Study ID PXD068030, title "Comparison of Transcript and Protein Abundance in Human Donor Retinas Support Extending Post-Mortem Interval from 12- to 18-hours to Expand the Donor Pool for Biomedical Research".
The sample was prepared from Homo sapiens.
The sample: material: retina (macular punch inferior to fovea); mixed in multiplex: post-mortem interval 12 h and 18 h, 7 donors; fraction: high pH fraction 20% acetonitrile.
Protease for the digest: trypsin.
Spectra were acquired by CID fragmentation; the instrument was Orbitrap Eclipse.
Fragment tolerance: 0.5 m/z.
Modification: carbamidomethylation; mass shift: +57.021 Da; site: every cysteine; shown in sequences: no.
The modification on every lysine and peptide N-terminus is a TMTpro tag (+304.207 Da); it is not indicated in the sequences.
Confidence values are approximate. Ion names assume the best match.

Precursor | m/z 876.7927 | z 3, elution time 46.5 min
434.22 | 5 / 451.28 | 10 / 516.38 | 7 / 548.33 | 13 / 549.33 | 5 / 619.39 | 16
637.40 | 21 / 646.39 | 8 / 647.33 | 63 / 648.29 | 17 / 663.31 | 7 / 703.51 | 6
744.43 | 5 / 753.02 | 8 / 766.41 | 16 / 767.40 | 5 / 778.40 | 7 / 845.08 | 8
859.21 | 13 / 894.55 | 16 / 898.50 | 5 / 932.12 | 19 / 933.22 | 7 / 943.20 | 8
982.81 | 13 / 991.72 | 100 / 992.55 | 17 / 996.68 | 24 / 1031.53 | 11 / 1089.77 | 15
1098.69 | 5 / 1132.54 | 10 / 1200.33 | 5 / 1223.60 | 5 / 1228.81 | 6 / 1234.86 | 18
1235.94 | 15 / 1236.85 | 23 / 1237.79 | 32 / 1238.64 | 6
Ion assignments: 451.28 y1, 637.40 y3, 766.41 y4, 1031.53 y6, 516.38 y6(2+), 1132.54 y7, 703.51 y9(2+), 753.02 y10(2+), 943.20 y14(2+), 991.72 y15(2+), 434.22 b1, 548.33 b2, 647.33 b3, 744.43 b4, 898.50 b6, 1223.60 b9, 932.12 b14(2+), 996.68 b15(2+), 859.21 b13-18(2+), 619.39 a3 or y3-18, 894.55 y5 or y13(2+), 1089.77 b17(2+) or y17-17(2+), 549.33 b2 M+1, 648.29 b3 M+1, 767.40 y4 M+1
Best hit: ENVPPGPEVCITHQEGEK, 0.99
Formula: C101[13C]14H184N26[15N]4O37S | Calculated monoisotopic mass: 2627.3510 Da | Protein: LIM domain and actin-binding protein 1 (LIMA1, Q9UHB6) | Position in protein: 307-324 | Measured neutral mass: 2627.356 Da